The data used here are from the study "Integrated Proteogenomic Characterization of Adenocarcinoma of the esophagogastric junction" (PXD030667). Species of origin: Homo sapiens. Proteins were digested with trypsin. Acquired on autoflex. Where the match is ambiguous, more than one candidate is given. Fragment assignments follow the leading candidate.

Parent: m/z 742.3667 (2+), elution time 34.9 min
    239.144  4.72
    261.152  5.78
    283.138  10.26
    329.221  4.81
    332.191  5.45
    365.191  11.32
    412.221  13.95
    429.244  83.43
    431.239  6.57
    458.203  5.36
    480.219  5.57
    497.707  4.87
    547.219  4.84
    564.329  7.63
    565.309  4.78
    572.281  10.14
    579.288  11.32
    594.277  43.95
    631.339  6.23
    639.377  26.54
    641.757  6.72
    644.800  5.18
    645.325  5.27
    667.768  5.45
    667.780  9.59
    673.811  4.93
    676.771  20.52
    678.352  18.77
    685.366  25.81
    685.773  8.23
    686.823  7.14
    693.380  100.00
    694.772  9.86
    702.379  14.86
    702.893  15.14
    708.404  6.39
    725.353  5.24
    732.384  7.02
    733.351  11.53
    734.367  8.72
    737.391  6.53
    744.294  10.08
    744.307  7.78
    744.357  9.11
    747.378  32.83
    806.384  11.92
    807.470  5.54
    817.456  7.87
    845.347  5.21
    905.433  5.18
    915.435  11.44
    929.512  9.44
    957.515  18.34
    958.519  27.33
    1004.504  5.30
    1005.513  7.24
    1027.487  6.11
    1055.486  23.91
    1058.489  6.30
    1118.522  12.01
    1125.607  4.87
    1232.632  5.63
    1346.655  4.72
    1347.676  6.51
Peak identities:
* 261.152 = y2
* 332.191 = y3
* 429.244 = y4
* 639.377 = y6
* 806.384 = y7
* 905.433 = y8
* 1004.504 = y9
* 1232.632 = y11
* 1346.655 = y12
* 365.191 = b3
* 480.219 = b4
* 579.288 = b5
* 678.352 = b6
* 845.347 = b7
* 1055.486 = b9
* 412.221 = y4-17
* 708.404 = y7-98
* 807.470 = y8-98
* 747.378 = b7-98
* 957.515 = b9-98
* 1125.607 = b11-98
* 1027.487 = a9
* 693.380 = precursor-98^2
* 733.351 = precursor-18^2
* 283.138 = internal-PAN
Best candidate: HNLDVVS(ph)PIPANK
Match confidence: very strong, 99%
Mods: phosphorylation on S7; Formula: C62H103N18O22P; Monoisotopic mass: 1482.7232 Da; Precursor error: -2.9 ppm; Share of listed intensity explained: 53%; Backbone bonds with an ion: 10 of 12; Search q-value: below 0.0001; Source protein: Rho GTPase-activating protein 5 (ARHGAP5, Q13017); Protein positions: 759-771; Taxon: Homo sapiens; Residues whose order the peaks leave open: P8-I9, N12-K13